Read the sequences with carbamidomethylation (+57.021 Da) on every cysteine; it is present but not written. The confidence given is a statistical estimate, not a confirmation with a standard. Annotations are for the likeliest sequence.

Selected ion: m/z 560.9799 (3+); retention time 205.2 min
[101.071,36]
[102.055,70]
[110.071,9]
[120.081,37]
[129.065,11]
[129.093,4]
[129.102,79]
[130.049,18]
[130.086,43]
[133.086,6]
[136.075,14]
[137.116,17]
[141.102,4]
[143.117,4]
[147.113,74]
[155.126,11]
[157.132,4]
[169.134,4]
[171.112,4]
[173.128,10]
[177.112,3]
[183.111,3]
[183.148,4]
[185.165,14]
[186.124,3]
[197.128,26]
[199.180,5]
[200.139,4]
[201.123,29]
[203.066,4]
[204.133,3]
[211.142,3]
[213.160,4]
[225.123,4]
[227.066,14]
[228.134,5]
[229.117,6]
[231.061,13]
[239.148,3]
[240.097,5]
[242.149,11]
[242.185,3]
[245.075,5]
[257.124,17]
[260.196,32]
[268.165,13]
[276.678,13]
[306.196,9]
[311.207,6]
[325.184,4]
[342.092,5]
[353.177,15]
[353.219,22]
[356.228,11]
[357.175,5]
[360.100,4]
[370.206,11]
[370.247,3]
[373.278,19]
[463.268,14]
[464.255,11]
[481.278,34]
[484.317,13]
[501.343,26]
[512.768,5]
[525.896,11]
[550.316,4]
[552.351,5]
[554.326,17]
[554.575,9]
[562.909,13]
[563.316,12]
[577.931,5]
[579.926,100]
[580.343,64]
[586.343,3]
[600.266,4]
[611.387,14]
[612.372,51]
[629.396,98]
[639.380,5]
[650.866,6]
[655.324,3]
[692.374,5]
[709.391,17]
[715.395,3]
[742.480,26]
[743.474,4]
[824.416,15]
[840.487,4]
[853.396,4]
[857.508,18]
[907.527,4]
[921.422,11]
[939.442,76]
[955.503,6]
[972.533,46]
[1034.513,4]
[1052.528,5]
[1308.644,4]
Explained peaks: 147.113 is y1+ +K, 260.196 is y2+ +L, 373.278 is y3+ +L, 501.343 is y4+ +Q, 629.396 is y5+ +Q, 742.480 is y6+ +I, 857.508 is y7+ +D, 972.533 is y8+ +D, 225.123 is b2+ +(pyro)-QI, 353.219 is b3+ +K, 177.112 is b3++, 481.278 is b4+ +Q, 580.343 is b5+ +V, 709.391 is b6+ +E, 824.416 is b7+ +D, 939.442 is b8+ +D, 1052.528 is b9+ +I, 1308.644 is b11+ +QQ, 129.102 is y1-H2O+, 130.086 is y1-NH3+, 242.185 is y2-H2O+, 484.317 is y4-NH3+, 612.372 is y5-NH3+, 840.487 is y7-NH3+, 955.503 is y8-NH3+, 463.268 is b4-H2O+, 464.255 is b4-NH3+, 563.316 is b5-NH3+, 921.422 is b8-H2O+, 1034.513 is b9-H2O+, 197.128 is a2+, 552.351 is a5+, 200.139 is internal-QV-CO, 201.123 is internal-VE-CO, 203.066 is internal-DD-CO, 227.066 is internal-ED-H2O, 228.134 is internal-QV, 229.117 is internal-VE, 231.061 is internal-DD, 242.149 is internal-IQ, 245.075 is internal-ED, 257.124 is internal-QQ, 342.092 is internal-EDD-H2O, 356.228 is internal-KQV, 357.175 is internal-QVE, 360.100 is internal-EDD, 370.206 is internal-IQQ, 370.247 is internal-IKQ, 101.071 is Imm-Q, 102.055 is Imm-E
Proposed sequence: (pyro)-QIKQVEDDIQQLLK, 99%
Modifications: cyclisation to pyroglutamate on the N-terminus | Elemental formula: C74H125N19O25 | Theoretical neutral mass: 1679.9094 Da | Explained intensity: 70% | Cleavages seen: 12 of 13 | From protein: 26S proteasome regulatory subunit 7 (PSMC2, P35998) | Position in protein: 44-57 | Organism: Homo sapiens | Measured neutral mass: 1679.918 Da | Residues whose order the peaks leave open: Q1-I2

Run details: The specimen is from Homo sapiens. Sample details: material: prostate tissue (FFPE radical prostatectomy); extract: whole cell protein extract, SAX fractionated; method: Super-SILAC spike-in reference, Q Exactive. The proteins were cleaved with trypsin. For these spectra the fragmentation method was HCD.